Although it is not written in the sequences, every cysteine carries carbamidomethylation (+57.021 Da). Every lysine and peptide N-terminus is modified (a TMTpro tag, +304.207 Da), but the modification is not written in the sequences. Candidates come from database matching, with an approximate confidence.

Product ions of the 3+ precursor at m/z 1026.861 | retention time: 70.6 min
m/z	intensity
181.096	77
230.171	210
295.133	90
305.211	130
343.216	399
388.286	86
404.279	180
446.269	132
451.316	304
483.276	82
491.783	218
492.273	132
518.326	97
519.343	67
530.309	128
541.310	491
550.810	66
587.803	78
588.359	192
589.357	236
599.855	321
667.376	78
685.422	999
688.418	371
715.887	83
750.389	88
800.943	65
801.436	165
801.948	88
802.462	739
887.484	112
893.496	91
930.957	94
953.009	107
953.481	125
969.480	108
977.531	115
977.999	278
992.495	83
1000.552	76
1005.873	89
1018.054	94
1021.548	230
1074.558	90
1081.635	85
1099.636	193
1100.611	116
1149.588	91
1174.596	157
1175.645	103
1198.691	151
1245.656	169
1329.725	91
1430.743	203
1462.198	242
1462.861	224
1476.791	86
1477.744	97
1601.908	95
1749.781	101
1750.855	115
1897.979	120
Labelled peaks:
305.211,whole tag
343.216,y3^2
404.279,b1
451.316,y1
518.326,b2
587.803,y7^2
589.357,b3
685.422,y3
688.418,b4
802.462,b5
887.484,y5
1000.552,b7
1081.635,b8-H2O
1099.636,b8
1174.596,y7
1198.691,b9
1245.656,y8
1329.725,b10
1430.743,y10
Peptide: VNAVNPTVVMTSMGQATWSDPHK
How sure: very high, 99%
Modifications: only the fixed ones
Chemical formula: C122[13C]14H218N32[15N]4O40S2
Monoisotopic mass: 3077.5924 Da
Explained intensity: 45%
Source protein: L-xylulose reductase (DCXR, Q7Z4W1)
Taxon: Homo sapiens

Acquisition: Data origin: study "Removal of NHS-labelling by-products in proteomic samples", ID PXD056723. Species listed for the study: Homo sapiens and Bos taurus. Sample details: strain: Expi293; material: cell line tryptic peptides; treatment: Tris quench. The peptides result from digestion with trypsin. Fragmentation by HCD; spectra measured on Orbitrap Ascend.